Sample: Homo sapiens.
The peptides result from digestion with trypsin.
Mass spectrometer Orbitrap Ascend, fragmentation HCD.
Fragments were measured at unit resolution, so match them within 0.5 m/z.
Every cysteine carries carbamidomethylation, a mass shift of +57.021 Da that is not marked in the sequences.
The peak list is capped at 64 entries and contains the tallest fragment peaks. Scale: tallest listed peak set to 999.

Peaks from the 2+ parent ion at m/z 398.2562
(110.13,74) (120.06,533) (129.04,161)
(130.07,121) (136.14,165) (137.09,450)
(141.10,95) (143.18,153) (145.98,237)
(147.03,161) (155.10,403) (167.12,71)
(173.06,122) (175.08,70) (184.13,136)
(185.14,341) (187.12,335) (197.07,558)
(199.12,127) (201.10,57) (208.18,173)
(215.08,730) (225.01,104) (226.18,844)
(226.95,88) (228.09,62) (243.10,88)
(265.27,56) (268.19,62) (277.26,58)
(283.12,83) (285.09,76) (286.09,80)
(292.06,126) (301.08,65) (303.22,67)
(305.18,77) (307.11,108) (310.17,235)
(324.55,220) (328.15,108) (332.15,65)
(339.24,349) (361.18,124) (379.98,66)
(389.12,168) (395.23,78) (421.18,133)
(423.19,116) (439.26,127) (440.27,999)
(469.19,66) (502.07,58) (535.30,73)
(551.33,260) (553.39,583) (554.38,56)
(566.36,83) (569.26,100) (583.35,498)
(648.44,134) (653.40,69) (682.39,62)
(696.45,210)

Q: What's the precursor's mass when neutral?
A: Using (m/z − 1.00728) × 2, the mass is 794.498 Da.

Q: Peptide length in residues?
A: 7 residues in total.

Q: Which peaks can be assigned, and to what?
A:
155.10 y1 +K(+8)
226.18 y2 +A
339.24 y3 +L
440.27 y4 +T
553.39 y5 +I
277.26 y5(2+)
243.10 b2 +EL
137.09 y1-H2O
208.18 y2-H2O
535.30 y5-H2O
648.44 y6-H2O
439.26 b4-H2O
215.08 a2
328.15 a3
389.12 prec-H2O(2+)
554.38 y5+i

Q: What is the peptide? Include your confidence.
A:
  ELITLAK(+8) | 99%

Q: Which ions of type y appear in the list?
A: y1, y2, y3, y4 and y5.

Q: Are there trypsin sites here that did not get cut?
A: It has none.

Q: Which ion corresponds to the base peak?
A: m/z 440.27 is identified as y4, representing the last 4 residues (TLAK), charge 1+.